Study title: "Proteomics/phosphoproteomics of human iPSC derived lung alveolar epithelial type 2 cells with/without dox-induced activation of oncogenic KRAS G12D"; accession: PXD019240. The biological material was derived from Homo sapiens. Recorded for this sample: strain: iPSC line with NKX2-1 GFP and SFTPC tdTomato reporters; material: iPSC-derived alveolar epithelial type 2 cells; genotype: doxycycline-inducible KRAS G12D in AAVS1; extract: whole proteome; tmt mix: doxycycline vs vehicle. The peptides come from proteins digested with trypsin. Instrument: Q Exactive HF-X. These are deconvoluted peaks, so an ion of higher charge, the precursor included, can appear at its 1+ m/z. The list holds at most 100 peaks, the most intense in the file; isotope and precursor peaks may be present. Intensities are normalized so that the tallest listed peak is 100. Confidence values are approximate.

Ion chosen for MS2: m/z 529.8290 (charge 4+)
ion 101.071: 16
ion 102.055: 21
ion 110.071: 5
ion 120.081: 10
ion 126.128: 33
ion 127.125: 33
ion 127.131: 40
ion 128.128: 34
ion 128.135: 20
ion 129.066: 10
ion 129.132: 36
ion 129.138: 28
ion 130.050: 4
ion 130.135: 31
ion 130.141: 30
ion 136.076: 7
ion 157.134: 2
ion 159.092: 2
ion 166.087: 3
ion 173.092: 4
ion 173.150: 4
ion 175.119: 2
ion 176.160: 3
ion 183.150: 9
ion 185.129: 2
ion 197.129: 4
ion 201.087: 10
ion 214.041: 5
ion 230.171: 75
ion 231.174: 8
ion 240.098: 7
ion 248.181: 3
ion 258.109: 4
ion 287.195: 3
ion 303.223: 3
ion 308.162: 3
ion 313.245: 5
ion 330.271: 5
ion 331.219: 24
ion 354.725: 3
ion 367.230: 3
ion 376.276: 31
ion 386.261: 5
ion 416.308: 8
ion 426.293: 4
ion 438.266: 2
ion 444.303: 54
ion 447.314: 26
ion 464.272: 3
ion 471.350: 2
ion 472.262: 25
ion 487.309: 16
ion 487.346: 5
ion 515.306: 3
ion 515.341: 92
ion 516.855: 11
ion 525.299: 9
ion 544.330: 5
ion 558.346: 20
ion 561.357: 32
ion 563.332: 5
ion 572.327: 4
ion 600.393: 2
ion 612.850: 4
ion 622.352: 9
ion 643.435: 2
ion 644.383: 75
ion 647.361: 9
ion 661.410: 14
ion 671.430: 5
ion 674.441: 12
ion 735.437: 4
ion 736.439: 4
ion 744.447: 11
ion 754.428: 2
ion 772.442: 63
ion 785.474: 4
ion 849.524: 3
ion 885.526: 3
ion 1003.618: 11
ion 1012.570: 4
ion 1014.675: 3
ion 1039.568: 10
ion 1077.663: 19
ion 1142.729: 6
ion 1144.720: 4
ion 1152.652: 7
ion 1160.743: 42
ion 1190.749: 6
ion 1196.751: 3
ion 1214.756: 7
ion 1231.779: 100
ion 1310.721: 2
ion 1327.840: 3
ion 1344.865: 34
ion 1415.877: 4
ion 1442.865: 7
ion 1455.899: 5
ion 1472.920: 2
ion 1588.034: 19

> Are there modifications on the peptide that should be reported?
Yes, it carries a TMT 6/10/11-plex tag on the N-terminus, a TMT 6/10/11-plex tag on K9 and a TMT 6/10/11-plex tag on K13.

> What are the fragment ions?
m/z 376.276: y1 +K(+229.16)
m/z 447.314: y2 +A
m/z 561.357: y3 +N
m/z 674.441: y4 +I
m/z 1160.743: y6 +EK(+229.16)
m/z 1231.779: y7 +A
m/z 1344.865: y8 +L
m/z 1472.920: y9 +Q
m/z 331.219: b1 +(+229.16)-T
m/z 444.303: b2 +I
m/z 515.341: b3 +A
m/z 644.383: b4 +E
m/z 772.442: b5 +Q
m/z 885.526: b6 +L
m/z 1442.865: b9 +AEK(+229.16)
m/z 544.330: y3-NH3
m/z 1014.675: y5-NH3
m/z 1142.729: y6-H2O
m/z 1214.756: y7-NH3
m/z 1327.840: y8-NH3
m/z 1455.899: y9-NH3
m/z 426.293: b2-H2O
m/z 754.428: b5-H2O
m/z 303.223: a1
m/z 416.308: a2
m/z 487.346: a3
m/z 744.447: a5
m/z 157.134: int(IA-CO)
m/z 173.092: int(AE-CO)
m/z 185.129: int(IA)
m/z 201.087: int(AE)
m/z 240.098: int(EQ-H2O)
m/z 258.109: int(EQ)
m/z 471.350: int(K(+229.16)I)
m/z 487.309: int(EK(+229.16))
m/z 558.346: int(AEK(+229.16))
m/z 600.393: int(EK(+229.16)I)
m/z 671.430: int(LAEK(+229.16))
m/z 101.071: imm Q
m/z 102.055: imm E
m/z 230.171: tag ion
m/z 126.128: reporter
m/z 127.125: reporter
m/z 127.131: reporter
m/z 128.128: reporter
m/z 128.135: reporter
m/z 129.132: reporter
m/z 129.138: reporter
m/z 130.135: reporter
m/z 130.141: reporter
m/z 231.174: tag ion iso1

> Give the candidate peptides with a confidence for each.
(+229.16)-TIAEQLAEK(+229.16)INAK(+229.16), confident, 99%

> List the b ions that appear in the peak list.
b1, b2, b3, b4, b5, b6 and b9.

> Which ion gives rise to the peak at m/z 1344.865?
Ion: y8. m/z: 1344.865. Corresponds to the last 8 residues (LAEKINAK), charge 1+.